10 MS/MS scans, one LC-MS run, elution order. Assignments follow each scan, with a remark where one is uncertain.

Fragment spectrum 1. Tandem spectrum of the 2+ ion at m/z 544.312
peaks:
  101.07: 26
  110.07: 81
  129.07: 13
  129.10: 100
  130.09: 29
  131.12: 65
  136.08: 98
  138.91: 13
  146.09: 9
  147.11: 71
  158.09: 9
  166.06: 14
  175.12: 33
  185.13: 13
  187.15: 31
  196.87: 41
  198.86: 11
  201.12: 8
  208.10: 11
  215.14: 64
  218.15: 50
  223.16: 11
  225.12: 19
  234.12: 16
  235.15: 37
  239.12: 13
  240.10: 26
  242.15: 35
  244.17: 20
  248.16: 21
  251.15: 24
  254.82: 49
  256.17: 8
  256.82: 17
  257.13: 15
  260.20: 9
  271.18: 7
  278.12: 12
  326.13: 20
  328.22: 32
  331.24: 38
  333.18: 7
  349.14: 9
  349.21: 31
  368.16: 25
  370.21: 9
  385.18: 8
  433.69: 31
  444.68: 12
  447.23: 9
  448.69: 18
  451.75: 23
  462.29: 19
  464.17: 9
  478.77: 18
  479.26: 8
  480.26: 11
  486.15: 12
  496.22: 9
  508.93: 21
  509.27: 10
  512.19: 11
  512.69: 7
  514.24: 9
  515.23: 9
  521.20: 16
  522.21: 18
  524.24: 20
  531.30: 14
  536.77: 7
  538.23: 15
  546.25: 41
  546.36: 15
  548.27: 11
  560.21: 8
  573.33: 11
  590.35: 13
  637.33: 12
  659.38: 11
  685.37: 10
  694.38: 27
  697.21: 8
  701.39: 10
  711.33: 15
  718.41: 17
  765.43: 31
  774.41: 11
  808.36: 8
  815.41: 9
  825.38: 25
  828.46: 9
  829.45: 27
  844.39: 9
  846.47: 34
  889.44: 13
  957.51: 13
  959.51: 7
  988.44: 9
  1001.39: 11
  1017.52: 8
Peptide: LQQQQLTTK
How sure: firm, 99%
Lower-ranked matches: none in contention
Peak identities: Q immonium at 101.07, y1-18 at 129.10, y1-17 at 130.09, y1 at 147.11, b2-17 at 225.12, b2 at 242.15, y2 at 248.16, y3 at 349.21, b3 at 370.21, y4 at 462.29, y8-18^2 at 478.77, b4-18 at 480.26, y5-17 at 573.33, y5 at 590.35, y6-17 at 701.39, y6 at 718.41, y7-18 at 828.46, y7-17 at 829.45, y7 at 846.47

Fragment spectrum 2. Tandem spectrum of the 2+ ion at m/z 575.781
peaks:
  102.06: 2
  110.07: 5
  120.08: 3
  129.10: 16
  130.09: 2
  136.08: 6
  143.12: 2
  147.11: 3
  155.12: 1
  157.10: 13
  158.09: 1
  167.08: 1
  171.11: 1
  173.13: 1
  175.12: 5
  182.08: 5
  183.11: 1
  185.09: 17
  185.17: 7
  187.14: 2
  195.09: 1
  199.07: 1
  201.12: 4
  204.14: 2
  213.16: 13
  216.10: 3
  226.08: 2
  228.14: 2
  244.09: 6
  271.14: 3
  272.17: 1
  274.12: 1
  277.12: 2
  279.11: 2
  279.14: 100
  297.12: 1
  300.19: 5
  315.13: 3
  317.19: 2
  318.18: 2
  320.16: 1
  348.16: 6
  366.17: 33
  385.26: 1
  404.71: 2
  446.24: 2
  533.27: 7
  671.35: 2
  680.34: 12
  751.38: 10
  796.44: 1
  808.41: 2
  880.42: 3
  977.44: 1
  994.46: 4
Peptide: GVNEAFSEAAR
How sure: firm, 99%
Lower-ranked matches: none in contention
Peak identities: E immonium at 102.06, F immonium at 120.08, a2 at 129.10, b2 at 157.10, y1-17 at 158.09, y1 at 175.12, b3 at 271.14, int NEA-18 at 297.12, int NEA at 315.13, int EAF at 348.16, y4 at 446.24, y5 at 533.27, y6 at 680.34, y7 at 751.38, y8 at 880.42, y9-17 at 977.44, y9 at 994.46

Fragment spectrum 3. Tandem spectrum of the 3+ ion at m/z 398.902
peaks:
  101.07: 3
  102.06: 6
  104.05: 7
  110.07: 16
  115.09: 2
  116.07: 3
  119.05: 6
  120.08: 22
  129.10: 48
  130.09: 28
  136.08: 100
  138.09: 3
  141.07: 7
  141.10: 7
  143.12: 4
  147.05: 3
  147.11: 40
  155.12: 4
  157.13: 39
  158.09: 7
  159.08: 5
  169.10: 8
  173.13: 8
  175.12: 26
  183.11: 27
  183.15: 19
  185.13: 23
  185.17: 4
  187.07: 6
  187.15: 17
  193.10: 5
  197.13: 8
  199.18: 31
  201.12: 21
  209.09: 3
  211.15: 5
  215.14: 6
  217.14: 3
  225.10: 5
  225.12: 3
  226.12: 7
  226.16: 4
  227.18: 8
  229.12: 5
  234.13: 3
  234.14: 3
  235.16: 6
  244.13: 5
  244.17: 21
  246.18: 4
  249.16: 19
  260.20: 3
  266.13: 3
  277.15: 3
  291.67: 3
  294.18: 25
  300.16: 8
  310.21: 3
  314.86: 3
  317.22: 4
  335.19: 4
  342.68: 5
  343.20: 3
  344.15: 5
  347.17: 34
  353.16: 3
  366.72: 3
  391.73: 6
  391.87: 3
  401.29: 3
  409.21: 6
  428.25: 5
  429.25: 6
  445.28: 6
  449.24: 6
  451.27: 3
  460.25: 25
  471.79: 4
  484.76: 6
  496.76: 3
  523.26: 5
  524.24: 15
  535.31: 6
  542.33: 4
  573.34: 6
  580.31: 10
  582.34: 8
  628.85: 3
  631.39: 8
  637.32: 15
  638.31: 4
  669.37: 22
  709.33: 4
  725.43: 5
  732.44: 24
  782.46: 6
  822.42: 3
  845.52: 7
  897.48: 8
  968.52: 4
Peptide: ILADISHQGIK
How sure: firm, 99%
Lower-ranked matches: none in contention
Peak identities: Q immonium at 101.07, H immonium at 110.07, y1-18 at 129.10, y1-17 at 130.09, y1 at 147.11, a2 at 199.18, b2 at 227.18, y2 at 260.20, y5^2 at 291.67, int LAD at 300.16, y3 at 317.22, y6^2 at 335.19, int SHQ at 353.16, y7^2 at 391.73, y4-17 at 428.25, y4 at 445.28, y8^2 at 449.24, y9^2 at 484.76, y5 at 582.34, y6 at 669.37, y7 at 782.46, y8 at 897.48, y9 at 968.52

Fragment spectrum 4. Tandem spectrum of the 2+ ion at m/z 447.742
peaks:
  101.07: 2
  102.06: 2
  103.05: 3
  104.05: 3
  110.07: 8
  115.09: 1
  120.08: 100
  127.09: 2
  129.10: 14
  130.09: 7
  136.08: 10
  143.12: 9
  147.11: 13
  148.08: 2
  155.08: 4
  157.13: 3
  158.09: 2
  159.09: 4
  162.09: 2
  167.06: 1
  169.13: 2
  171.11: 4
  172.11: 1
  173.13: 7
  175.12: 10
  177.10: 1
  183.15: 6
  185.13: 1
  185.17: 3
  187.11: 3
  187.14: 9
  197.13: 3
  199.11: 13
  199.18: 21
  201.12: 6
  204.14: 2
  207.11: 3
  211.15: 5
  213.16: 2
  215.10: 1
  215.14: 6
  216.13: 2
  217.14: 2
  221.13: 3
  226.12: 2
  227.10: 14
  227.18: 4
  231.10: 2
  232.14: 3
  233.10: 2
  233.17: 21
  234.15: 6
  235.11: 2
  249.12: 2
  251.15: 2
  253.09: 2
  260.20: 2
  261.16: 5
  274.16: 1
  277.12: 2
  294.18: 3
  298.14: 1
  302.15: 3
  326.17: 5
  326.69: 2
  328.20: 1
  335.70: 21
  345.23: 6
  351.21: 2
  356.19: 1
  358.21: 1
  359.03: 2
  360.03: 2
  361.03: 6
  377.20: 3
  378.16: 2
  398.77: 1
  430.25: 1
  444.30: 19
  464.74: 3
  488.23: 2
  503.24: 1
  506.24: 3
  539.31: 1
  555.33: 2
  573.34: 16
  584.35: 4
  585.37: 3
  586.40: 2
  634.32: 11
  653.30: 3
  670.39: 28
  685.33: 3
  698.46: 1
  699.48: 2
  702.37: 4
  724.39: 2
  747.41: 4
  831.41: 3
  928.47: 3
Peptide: FIEFGPGK
How sure: fair, 75%
Lower-ranked matches: FLGEPGFK, speculative, 5%
Peak identities for the first candidate: E immonium at 102.06, F immonium at 120.08, y1-18 at 129.10, y1-17 at 130.09, y1 at 147.11, y2-17 at 187.11, y2 at 204.14, a2 at 233.17, b2 at 261.16, int FGP at 302.15, y4 at 358.21, y6 at 634.32, y7 at 747.41

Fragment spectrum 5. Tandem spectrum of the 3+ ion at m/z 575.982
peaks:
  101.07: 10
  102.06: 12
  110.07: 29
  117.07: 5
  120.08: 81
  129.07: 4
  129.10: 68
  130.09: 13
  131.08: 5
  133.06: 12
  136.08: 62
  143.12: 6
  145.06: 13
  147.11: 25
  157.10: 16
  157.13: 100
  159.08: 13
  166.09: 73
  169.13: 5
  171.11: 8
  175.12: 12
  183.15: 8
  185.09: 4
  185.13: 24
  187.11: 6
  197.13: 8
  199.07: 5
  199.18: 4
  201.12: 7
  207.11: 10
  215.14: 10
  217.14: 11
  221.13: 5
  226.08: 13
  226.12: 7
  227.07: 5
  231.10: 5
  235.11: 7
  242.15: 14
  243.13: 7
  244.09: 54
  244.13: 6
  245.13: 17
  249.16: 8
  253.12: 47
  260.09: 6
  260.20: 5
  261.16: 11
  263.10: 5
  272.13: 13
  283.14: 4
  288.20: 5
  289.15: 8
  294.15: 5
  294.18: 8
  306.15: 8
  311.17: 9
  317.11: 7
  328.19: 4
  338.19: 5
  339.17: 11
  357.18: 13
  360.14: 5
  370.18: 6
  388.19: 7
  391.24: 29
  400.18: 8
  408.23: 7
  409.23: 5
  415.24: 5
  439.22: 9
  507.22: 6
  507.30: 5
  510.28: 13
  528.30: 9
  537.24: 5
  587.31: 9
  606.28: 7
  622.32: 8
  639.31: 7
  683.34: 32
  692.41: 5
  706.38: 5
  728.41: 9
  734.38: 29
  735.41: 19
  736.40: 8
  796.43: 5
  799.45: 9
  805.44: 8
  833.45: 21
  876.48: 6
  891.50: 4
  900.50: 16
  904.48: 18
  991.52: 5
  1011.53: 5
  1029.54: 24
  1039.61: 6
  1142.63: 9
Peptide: AIGVDQIETASIHPFK
How sure: firm, 99%
Lower-ranked matches: none in contention
Peak identities: Q immonium at 101.07, E immonium at 102.06, H immonium at 110.07, F immonium at 120.08, y1-18 at 129.10, y1-17 at 130.09, y1 at 147.11, a2 at 157.13, b2 at 185.13, b3 at 242.15, int GVD at 272.13, y2 at 294.18, int SIH at 338.19, int DQI at 357.18, y3 at 391.24, int GVDQ at 400.18, int ASIH at 409.23, y4 at 528.30, y6 at 728.41, y13-17^2 at 734.38, y7 at 799.45, y8 at 900.50, y9-18 at 1011.53, y9 at 1029.54, y10 at 1142.63
Another precursor seems to contribute: SGDGVLDVFNK [z=2] - b2 at 145.06, b3 at 260.09, y2 at 261.16, b4 at 317.11, y3 at 408.23, y4 at 507.30, y5 at 622.32, y6 at 735.41, y8 at 891.50

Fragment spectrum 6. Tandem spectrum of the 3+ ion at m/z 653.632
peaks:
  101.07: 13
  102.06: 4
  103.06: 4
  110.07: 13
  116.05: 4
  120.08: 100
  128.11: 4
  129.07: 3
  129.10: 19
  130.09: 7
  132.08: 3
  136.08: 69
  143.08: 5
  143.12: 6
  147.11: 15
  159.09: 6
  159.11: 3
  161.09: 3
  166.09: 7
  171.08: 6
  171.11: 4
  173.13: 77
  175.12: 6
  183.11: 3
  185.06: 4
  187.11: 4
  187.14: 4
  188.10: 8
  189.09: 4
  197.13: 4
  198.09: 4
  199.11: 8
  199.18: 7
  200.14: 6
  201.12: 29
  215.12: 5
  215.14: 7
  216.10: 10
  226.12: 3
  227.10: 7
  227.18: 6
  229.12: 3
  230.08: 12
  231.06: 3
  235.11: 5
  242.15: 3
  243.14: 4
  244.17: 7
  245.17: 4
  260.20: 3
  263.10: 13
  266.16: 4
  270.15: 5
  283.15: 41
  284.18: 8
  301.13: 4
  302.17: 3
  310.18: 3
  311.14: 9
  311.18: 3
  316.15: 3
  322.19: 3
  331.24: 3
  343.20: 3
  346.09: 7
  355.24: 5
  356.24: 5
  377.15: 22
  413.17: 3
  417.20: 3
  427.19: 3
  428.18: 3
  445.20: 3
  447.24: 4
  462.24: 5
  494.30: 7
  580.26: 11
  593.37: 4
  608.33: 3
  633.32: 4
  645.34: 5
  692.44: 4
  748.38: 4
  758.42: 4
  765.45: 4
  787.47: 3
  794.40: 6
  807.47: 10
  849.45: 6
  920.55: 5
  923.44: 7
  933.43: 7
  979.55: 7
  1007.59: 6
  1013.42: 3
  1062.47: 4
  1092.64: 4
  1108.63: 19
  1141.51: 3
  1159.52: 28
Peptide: FYFDNIPEGENWYHK
How sure: firm, 99%
Lower-ranked matches: none in contention
Peak identities: E immonium at 102.06, H immonium at 110.07, F immonium at 120.08, y1-18 at 129.10, y1-17 at 130.09, Y immonium at 136.08, y1 at 147.11, W immonium at 159.09, y2-18 at 266.16, a2 at 283.15, b2 at 311.14, int FDN at 377.15, int PEGE at 413.17, y3 at 447.24, y9^2 at 580.26, y4 at 633.32, y7 at 933.43, y8 at 1062.47, y9-18 at 1141.51, y9 at 1159.52

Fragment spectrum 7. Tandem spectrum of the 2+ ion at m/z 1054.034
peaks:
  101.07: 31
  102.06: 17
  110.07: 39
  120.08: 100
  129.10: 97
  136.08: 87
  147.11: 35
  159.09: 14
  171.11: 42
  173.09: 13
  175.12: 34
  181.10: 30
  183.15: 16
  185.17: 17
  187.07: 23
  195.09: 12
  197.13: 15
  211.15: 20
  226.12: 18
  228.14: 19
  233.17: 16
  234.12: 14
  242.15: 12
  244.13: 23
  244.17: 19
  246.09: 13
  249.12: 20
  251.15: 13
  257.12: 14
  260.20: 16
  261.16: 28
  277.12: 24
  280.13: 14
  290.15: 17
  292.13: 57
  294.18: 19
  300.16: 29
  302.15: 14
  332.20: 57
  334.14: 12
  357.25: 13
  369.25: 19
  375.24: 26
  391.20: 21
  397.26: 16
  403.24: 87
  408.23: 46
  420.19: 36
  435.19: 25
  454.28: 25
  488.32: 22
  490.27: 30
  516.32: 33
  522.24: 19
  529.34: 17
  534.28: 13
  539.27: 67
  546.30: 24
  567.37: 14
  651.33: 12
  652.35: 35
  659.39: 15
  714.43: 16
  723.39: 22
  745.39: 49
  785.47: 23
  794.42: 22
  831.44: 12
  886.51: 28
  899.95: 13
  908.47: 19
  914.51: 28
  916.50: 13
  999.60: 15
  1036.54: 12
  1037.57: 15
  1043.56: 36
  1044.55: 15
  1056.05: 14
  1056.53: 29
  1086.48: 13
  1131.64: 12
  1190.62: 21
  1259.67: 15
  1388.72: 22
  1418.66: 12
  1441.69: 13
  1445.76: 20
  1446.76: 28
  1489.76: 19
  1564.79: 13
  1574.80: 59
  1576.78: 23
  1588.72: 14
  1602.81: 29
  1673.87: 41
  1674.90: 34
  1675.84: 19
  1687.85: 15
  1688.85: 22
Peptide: YQQLGEEEMLNLIENKR
How sure: firm, 99%
Lower-ranked matches: none in contention
Peak identities: Q immonium at 101.07, E immonium at 102.06, Y immonium at 136.08, y1 at 175.12, b2 at 292.13, b3 at 420.19, y4 at 546.30, y5 at 659.39, y7 at 886.51, y15-17^2 at 899.95, y15^2 at 908.47, y8 at 999.60, y10 at 1259.67, y11 at 1388.72, y13 at 1574.80, y14 at 1687.85, y14 M+1 at 1688.85

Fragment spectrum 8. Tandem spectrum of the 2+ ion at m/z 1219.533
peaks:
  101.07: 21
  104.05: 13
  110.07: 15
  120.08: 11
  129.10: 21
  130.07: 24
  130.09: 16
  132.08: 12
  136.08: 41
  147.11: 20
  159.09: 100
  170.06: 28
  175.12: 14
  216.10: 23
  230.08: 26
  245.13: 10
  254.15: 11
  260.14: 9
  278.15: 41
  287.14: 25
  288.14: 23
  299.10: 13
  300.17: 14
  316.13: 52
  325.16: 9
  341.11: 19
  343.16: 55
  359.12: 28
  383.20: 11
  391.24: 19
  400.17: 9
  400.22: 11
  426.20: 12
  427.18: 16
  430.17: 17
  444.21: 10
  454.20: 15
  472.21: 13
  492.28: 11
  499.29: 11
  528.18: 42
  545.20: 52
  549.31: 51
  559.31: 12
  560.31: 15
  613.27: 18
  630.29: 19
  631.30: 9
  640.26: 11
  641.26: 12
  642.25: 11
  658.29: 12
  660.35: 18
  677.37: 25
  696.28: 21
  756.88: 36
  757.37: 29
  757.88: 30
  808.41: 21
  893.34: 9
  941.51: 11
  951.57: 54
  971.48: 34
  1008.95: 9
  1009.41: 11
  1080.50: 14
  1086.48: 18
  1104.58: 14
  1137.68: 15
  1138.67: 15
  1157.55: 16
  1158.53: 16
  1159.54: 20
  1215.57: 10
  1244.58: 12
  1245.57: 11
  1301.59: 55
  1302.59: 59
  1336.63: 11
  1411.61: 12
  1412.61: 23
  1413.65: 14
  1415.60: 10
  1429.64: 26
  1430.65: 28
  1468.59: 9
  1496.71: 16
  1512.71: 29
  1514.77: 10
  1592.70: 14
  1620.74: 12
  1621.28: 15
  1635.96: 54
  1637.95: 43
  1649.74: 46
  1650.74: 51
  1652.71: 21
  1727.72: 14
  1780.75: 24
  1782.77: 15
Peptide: WENDLMGYQGSADYMQGTIMK
How sure: firm, 99%
Lower-ranked matches: none in contention
Peak identities: Q immonium at 101.07, M immonium at 104.05, y1-18 at 129.10, y1-17 at 130.09, Y immonium at 136.08, y1 at 147.11, W immonium at 159.09, int ND at 230.08, int LM at 245.13, y2-18 at 260.14, y2 at 278.15, int QGT at 287.14, a2 at 288.14, b2 at 316.13, int END-18 at 341.11, int NDL at 343.16, int END at 359.12, y3 at 391.24, int QGTI at 400.22, b3 at 430.17, int ENDL at 472.21, y4 at 492.28, b4-17 at 528.18, b4 at 545.20, y5 at 549.31, a5 at 630.29, b5-18 at 640.26, b5-17 at 641.26, b5 at 658.29, y6-17 at 660.35, y6 at 677.37, y7 at 808.41, y8 at 971.48, b8 at 1009.41, y9 at 1086.48, y10 at 1157.55, y11 at 1244.58, y12 at 1301.59, y12 M+1 at 1302.59, y13-18 at 1411.61, y13-17 at 1412.61, y13 at 1429.64, y13 M+1 at 1430.65, y14 at 1592.70, y15 at 1649.74, y15 M+1 at 1650.74, y16 at 1780.75

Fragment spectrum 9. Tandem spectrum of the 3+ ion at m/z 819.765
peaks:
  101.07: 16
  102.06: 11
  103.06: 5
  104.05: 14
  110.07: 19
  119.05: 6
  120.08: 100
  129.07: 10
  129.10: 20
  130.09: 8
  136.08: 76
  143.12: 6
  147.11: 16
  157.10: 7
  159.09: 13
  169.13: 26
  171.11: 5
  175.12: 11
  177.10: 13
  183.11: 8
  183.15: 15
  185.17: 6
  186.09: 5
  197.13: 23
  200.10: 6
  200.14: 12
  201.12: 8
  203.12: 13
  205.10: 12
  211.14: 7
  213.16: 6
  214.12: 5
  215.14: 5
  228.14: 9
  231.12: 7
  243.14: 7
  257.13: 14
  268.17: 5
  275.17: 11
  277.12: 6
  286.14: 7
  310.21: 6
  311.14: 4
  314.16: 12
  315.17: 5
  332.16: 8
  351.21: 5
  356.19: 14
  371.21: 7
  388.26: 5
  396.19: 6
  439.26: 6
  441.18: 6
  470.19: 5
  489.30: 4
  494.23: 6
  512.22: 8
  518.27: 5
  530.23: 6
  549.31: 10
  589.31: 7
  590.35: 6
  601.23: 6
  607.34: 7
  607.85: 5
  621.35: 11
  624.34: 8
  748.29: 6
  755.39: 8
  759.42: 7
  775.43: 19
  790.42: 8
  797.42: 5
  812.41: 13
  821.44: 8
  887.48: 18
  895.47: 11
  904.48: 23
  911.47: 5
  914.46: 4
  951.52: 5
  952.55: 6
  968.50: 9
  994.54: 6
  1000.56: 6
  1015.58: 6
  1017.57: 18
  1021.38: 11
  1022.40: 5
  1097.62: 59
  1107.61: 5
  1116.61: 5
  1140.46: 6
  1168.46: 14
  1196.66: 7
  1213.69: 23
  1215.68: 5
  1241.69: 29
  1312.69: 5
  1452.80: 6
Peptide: QVADPLMGVGFEPVIEGQTTIGAK
How sure: firm, 99%
Lower-ranked matches: none in contention
Peak identities: a1 at 101.07, E immonium at 102.06, M immonium at 104.05, F immonium at 120.08, y1-18 at 129.10, y1-17 at 130.09, y1 at 147.11, a2 at 200.14, y2-17 at 201.12, int GVG at 214.12, b2 at 228.14, y3 at 275.17, int VAD at 286.14, int PVI at 310.21, y4 at 388.26, b4-18 at 396.19, int EPVI at 439.26, y5 at 489.30, b5-17 at 494.23, y6 at 590.35, y12^2 at 607.34, b6 at 624.34, b7 at 755.39, y8 at 775.43, b8 at 812.41, y9 at 904.48, b9 at 911.47, b10 at 968.50, y10 at 1017.57, y11 at 1116.61, y12-17 at 1196.66, y12 at 1213.69

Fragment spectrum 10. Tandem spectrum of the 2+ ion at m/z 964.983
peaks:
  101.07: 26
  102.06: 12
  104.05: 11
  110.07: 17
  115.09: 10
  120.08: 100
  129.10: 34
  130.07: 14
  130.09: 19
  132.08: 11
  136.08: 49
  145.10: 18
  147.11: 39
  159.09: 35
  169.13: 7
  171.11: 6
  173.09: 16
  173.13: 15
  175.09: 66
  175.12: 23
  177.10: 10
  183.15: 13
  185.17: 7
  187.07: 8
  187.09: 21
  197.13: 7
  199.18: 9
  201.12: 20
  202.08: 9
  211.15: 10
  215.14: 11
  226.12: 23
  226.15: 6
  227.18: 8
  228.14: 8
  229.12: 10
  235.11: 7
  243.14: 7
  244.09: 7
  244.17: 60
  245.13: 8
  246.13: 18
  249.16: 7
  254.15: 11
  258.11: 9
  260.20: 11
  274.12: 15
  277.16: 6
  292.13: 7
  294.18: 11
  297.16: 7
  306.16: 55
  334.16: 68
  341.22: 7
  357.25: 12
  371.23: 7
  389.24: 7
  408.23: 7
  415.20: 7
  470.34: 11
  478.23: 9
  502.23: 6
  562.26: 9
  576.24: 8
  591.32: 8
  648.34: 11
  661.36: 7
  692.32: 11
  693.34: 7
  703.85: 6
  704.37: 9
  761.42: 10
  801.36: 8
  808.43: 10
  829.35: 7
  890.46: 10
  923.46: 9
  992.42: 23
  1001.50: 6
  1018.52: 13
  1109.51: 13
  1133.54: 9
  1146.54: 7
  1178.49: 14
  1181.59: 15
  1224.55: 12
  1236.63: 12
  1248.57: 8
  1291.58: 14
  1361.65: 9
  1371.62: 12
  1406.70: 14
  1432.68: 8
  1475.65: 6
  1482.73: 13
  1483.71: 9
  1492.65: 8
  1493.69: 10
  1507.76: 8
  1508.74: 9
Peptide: FWIDMNDYSSSILLPK
How sure: firm, 99%
Lower-ranked matches: none in contention
Peak identities: M immonium at 104.05, F immonium at 120.08, y1-18 at 129.10, y1-17 at 130.09, Y immonium at 136.08, y1 at 147.11, W immonium at 159.09, y2-18 at 226.15, y2 at 244.17, a2 at 306.16, b2 at 334.16, y3 at 357.25, int WID at 415.20, y4 at 470.34, b4 at 562.26, y13 at 1482.73

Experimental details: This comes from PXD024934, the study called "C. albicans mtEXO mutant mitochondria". Source species: Candida albicans. The sample: material: isolated mitochondria; extract: FASP trypsin digest. Protein cleavage by trypsin. Which instrument and fragmentation? LTQ Orbitrap Elite and HCD.